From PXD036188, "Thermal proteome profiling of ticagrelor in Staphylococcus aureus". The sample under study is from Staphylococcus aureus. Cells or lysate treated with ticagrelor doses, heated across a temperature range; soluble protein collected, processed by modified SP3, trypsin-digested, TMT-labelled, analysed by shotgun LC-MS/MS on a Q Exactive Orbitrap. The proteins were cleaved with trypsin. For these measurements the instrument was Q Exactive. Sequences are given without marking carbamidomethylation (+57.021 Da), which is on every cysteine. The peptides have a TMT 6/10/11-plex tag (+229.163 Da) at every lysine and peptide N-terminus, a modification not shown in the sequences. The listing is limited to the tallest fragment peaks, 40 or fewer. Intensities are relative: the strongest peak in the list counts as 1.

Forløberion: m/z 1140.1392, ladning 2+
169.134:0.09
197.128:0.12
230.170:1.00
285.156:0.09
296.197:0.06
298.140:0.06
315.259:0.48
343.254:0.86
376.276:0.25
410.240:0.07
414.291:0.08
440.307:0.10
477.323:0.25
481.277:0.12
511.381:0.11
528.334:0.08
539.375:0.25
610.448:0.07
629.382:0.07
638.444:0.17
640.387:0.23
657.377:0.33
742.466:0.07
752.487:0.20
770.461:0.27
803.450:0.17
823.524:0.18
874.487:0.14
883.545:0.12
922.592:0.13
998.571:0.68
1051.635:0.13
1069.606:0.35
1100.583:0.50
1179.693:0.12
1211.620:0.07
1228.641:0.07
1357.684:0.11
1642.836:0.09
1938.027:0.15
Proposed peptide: LPVVNAVEQPEAYYTK (prob. 0.99)
Mods: only the fixed ones | Molecular formula: C100[13C]8H169N21[15N]2O30 | Theoretical neutral mass: 2278.2615 Da | Precursor error: +1.0 ppm | Share of listed intensity explained: 73% | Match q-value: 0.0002 | Organism: Staphylococcus aureus | Measured neutral mass: 2278.264 Da | Order not fixed by the main ion series: P10-E11
Matched peaks:
| m/z | ion |
|---|---|
| 169.134 | PV-CO internal |
| 197.128 | PV internal |
| 230.170 | intact tag |
| 285.156 | VNA internal |
| 296.197 | PVV internal |
| 298.140 | PEA internal |
| 315.259 | a1 |
| 343.254 | b1 |
| 376.276 | y1 |
| 410.240 | PVVN internal |
| 440.307 | b2 |
| 477.323 | y2 |
| 481.277 | PVVNA internal |
| 511.381 | a3 |
| 539.375 | b3 |
| 610.448 | a4 |
| 638.444 | b4 |
| 640.387 | y3 |
| 752.487 | b5 |
| 803.450 | y4 |
| 823.524 | b6 |
| 874.487 | y5 |
| 922.592 | b7 |
| 1051.635 | b8 |
| 1100.583 | y7 |
| 1179.693 | b9 |
| 1211.620 | y8-NH3 |
| 1228.641 | y8 |
| 1357.684 | y9 |